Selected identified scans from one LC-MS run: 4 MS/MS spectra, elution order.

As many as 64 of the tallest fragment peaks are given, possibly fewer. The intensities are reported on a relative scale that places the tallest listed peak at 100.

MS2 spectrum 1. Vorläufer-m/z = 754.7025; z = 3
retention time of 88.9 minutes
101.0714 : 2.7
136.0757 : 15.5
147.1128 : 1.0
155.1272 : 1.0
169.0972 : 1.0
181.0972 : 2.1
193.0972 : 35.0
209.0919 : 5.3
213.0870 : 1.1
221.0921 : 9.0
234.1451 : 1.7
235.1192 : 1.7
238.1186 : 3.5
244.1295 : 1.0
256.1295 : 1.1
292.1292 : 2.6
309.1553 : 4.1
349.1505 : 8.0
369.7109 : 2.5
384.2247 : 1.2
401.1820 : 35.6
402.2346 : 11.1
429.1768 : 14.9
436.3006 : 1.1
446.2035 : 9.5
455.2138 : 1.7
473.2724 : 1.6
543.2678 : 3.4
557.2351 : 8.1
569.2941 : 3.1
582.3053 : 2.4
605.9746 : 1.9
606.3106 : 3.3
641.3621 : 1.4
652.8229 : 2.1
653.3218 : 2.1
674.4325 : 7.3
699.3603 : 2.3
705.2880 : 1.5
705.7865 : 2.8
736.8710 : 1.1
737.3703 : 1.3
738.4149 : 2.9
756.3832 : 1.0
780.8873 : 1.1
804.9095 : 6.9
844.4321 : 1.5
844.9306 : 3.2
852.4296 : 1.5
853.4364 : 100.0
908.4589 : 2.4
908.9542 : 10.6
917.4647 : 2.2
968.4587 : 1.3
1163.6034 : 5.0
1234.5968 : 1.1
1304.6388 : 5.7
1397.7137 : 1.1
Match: (pyro)-QPGYQPPNPHPGPSSPPAAPASK
Chance of being right: 99%
Ions assigned: 147.1128: y(1), 234.1451: y(2), 402.2346: y(4), 473.2724: y(5), 641.3621: y(7), 738.4149: y(8), 369.7109: y(8)²⁺, 1163.6034: y(13), 582.3053: y(13)²⁺, 1397.7137: y(15), 699.3603: y(15)²⁺, 756.3832: y(16)²⁺, 804.9095: y(17)²⁺, 853.4364: y(18)²⁺, 917.4647: y(19)²⁺, 209.0919: b(2), 429.1768: b(4), 557.2351: b(5), 384.2247: y(4)-H2O, 844.4321: y(18)-H2O²⁺, 844.9306: y(18)-NH3²⁺, 908.4589: y(19)-H2O²⁺, 908.9542: y(19)-NH3²⁺, 181.0972: a(2), 238.1186: a(3), 401.1820: a(4), 169.0972: internal PA, 193.0972: internal GY-CO, 221.0921: internal GY, 235.1192: internal PH, 256.1295: internal PAS, 292.1292: internal YQ, 309.1553: internal PPN, 349.1505: internal GYQ, 446.2035: internal PGYQ, 543.2678: internal PPNPH, 101.0714: Imm-Q, 136.0757: Imm-Y

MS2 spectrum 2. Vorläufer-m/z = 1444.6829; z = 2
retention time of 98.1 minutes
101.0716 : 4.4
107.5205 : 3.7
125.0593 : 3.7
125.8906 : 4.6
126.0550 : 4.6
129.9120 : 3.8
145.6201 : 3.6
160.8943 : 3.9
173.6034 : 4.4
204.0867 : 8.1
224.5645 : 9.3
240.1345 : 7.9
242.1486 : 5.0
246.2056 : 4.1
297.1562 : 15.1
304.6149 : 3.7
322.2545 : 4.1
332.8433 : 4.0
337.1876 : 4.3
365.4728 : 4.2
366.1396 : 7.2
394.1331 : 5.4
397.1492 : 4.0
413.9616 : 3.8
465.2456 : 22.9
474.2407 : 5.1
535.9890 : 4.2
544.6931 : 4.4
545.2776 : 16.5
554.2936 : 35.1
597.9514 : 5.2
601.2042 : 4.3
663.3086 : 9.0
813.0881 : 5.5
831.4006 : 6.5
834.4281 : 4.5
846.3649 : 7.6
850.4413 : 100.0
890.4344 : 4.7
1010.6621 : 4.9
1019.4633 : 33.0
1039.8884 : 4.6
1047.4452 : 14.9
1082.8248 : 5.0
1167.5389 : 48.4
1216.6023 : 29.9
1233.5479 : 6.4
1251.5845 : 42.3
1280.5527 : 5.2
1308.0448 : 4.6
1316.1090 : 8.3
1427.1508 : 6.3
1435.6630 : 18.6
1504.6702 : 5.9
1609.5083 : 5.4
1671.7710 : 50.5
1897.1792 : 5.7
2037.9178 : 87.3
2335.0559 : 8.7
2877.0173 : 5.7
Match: GSLQPAPAQPPGDPAAQASVSNGEDAGGGAGR with an M+1 precursor
Chance of being right: 90%
Ions assigned: 474.2407: y(6), 545.2776: y(7), 846.3649: y(10), 1047.4452: y(12), 1233.5479: y(14), 1671.7710: y(19), 2037.9178: y(23), 1019.4633: y(23)²⁺, 1167.5389: y(26)²⁺, 1251.5845: y(28)²⁺, 554.2936: b(6), 850.4413: b(9), 1216.6023: b(13), 240.1345: b(3)-H2O, 465.2456: b(5)-H2O, 1435.6630: precursor-NH3²⁺, 242.1486: internal LQ, 297.1562: internal QPA, 337.1876: internal PAPA, 101.0716: Imm-Q

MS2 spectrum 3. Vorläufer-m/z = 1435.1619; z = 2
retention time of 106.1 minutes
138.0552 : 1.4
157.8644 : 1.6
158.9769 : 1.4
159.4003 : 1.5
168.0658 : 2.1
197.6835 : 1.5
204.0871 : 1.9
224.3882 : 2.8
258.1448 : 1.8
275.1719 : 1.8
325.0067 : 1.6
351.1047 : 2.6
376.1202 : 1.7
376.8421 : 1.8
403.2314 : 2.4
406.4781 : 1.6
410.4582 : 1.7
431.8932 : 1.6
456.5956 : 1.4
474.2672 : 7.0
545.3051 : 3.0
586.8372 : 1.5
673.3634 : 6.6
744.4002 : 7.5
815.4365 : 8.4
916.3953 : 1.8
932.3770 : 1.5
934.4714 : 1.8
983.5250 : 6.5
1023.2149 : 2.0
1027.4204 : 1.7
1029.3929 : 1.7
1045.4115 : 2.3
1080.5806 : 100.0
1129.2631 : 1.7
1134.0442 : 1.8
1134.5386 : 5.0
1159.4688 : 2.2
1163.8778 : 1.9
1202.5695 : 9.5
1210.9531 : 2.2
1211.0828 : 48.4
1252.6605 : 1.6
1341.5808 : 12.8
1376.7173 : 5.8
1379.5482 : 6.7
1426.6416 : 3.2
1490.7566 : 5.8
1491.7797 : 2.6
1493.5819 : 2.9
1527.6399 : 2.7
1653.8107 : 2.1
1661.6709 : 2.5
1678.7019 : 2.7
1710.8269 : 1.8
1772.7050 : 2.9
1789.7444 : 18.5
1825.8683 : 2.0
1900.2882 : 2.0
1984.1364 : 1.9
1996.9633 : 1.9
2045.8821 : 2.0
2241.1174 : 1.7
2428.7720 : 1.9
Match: DFGEPGPSSGNGGGYGGPAQPPAAAQAAQQK
Chance of being right: 99%
Ions assigned: 275.1719: y(2), 403.2314: y(3), 474.2672: y(4), 545.3051: y(5), 673.3634: y(6), 744.4002: y(7), 815.4365: y(8), 983.5250: y(10), 1080.5806: y(11), 1376.7173: y(14), 1490.7566: y(16), 1134.0442: y(25)²⁺, 1211.0828: y(27)²⁺, 1045.4115: b(11), 1159.4688: b(13), 1379.5482: b(15), 1493.5819: b(17), 1661.6709: b(19), 1789.7444: b(20), 258.1448: y(2)-NH3, 1202.5695: y(27)-NH3²⁺, 1027.4204: b(11)-H2O, 1772.7050: b(20)-NH3, 1426.6416: precursor-NH3²⁺

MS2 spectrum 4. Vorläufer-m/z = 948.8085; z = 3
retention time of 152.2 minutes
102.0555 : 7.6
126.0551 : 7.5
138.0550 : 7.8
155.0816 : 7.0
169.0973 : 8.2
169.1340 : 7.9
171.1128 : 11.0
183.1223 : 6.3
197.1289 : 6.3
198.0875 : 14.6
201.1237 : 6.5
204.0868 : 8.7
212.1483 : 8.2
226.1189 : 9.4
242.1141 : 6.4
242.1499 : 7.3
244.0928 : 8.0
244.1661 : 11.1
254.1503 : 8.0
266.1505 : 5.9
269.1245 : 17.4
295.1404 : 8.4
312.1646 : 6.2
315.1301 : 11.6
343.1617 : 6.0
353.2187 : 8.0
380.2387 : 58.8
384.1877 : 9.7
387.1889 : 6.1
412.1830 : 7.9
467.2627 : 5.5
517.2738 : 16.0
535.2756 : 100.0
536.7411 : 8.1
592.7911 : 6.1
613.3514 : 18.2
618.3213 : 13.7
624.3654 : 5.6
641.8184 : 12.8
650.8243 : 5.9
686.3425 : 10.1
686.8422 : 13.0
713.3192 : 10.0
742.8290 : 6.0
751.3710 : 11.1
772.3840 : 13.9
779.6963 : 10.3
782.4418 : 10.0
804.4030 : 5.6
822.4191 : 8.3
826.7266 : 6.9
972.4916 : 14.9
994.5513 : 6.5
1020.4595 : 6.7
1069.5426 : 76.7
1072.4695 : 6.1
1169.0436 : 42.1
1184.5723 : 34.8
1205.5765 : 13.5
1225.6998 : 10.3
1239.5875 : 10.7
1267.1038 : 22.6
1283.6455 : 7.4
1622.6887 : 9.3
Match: VAAPQTTLSSSSTSAATVDPPAWTPSASR
Chance of being right: 90%
Ions assigned: 517.2738: y(5), 618.3213: y(6), 804.4030: y(7), 972.4916: y(9), 1069.5426: y(10), 535.2756: y(10)²⁺, 1184.5723: y(11), 592.7911: y(11)²⁺, 1283.6455: y(12), 171.1128: b(2), 242.1499: b(3), 467.2627: b(5), 782.4418: b(8), 266.1505: internal PPA, 343.1617: internal PSAS, 387.1889: internal ATVD

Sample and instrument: The sample material stems from Homo sapiens. Experimental condition: material: cells; strain: 143B.TK- and its rho0 derivative (mixed); method: SILAC labelling, Q Exactive; silac mix: rho0 cells versus parental 143B.TK- cells. Protease used: trypsin. Fragmentation method: HCD.